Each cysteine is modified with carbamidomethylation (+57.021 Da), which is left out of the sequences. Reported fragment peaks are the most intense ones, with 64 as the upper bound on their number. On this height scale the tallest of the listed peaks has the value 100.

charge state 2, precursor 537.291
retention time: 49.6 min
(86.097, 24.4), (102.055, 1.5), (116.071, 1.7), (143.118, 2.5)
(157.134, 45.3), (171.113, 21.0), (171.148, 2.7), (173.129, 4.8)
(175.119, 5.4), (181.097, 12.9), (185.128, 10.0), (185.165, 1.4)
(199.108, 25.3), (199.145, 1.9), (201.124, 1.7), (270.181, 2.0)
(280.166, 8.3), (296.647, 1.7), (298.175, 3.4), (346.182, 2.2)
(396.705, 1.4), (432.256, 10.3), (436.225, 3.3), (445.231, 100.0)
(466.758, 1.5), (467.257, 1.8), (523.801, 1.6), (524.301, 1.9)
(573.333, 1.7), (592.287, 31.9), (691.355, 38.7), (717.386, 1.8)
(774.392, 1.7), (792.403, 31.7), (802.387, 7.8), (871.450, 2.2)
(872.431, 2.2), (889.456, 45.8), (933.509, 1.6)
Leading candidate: AIPTVCGSLR
Confidence in the match: almost certain
Could also be: none
Elemental formula: C45H80N14O14S | Theoretical neutral mass: 1072.5699 Da | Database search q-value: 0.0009 | Measured neutral mass: 1072.567 Da
Fragment annotation: imm(L/I) = 86.10; a2 = 157.13; internal PT-CO = 171.11; internal TV-CO = 173.13; y1 = 175.12; internal PT-H2O = 181.10; b2 = 185.13; internal PT = 199.11; internal TV = 201.12; internal PTV-H2O = 280.17; y5²⁺ = 296.65; internal PTV = 298.18; y6²⁺ = 346.18; y7²⁺ = 396.71; y4 = 432.26; y8-H2O²⁺ = 436.23; y8²⁺ = 445.23; y5 = 592.29; y6 = 691.36; y7-H2O = 774.39; y7 = 792.40; y8-H2O = 871.45; y8-NH3 = 872.43; y8 = 889.46

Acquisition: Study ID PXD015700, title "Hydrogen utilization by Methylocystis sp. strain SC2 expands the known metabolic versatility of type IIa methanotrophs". The sample comes from Methylocystis hydrogenophila. The sample: strain: SC2; material: cells. Protease used: trypsin. Analysis was carried out on Q Exactive.